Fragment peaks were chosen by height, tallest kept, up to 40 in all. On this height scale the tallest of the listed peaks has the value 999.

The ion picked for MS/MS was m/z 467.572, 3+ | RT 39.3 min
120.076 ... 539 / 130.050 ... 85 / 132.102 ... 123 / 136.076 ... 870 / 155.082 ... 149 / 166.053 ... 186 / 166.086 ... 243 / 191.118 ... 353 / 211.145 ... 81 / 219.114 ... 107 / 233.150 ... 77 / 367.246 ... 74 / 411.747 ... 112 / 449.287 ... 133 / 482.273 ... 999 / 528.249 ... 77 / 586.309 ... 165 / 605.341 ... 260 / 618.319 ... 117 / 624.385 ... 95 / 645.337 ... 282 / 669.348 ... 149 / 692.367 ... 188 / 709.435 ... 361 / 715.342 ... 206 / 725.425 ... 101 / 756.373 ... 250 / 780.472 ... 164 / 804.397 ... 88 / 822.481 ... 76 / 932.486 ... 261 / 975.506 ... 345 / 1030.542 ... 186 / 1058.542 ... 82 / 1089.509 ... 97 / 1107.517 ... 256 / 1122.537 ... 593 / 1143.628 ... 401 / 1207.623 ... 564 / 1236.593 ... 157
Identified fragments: 136.076 (imm Y); 166.086 (y1); 211.145 (PI internal); 367.246 (b3); 482.273 (b4); 605.341 (y5-CH4SO); 618.319 (b10^2); 645.337 (b5); 715.342 (b6-NH3); 756.373 (y6); 975.506 (b8); 1058.542 (b9-CH4SO); 1122.537 (b9)
Best candidate: RPIDYSSRM[+15.9949]LF - very strong, 99%
Mods: oxidation on M9; Calculated mass: 1399.6918 Da; Intensity explained: 46%; Bond coverage: 6 of 10; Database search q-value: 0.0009; Protein match: Kinetochore-associated protein 1 (KNTC1, P50748); Species: Homo sapiens; Measured neutral mass: 1399.694 Da; Residues the ladder does not order: R1-I3, S6-R8

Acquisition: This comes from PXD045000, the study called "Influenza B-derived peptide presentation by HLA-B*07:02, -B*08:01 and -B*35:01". In terms of species, the sample is from Homo sapiens. The sample: strain: C1R.B*07:02; material: B-lymphoblastoid cells; genotype: transfected with HLA-B*07:02; treatment: uninfected; extract: HLA class I peptides immunopurified with W6/32 antibody; fraction: pool 4. Protease: none. The peptides were measured on Q Exactive.